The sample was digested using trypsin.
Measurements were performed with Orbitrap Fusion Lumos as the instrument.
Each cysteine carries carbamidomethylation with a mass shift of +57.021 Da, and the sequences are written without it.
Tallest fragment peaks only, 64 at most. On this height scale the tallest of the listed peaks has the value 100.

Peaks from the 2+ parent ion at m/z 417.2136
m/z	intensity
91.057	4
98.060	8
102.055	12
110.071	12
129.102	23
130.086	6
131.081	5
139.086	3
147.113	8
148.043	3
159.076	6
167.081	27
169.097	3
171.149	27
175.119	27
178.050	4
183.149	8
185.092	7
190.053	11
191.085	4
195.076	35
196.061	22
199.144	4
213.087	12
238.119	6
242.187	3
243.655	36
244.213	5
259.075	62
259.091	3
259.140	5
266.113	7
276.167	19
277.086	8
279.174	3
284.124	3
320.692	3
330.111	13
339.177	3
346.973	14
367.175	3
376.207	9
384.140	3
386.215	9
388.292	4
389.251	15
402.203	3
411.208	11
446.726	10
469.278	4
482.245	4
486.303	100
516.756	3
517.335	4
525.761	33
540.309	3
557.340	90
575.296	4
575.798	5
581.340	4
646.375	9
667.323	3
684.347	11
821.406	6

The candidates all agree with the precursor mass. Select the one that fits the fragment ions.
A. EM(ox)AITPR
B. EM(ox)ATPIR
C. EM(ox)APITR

Select C (EM(ox)APITR). Match counts for b and y ions: 6 for A, 6 for B and 8 for C.

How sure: 99%
Annotated peaks:
  486.303 y4
  557.340 y5
  259.075 b2-H2O
  243.655 y4^2+
  175.119 y1
  276.167 y2
  389.251 y3
  330.111 b3-H2O
  213.087 b2-CH4SO
  102.055 a1
  277.086 b2
  259.140 y2-NH3
  469.278 y4-NH3
  169.097 int. AP
  284.124 b3-CH4SO
  540.309 y5-NH3
  279.174 y5^2+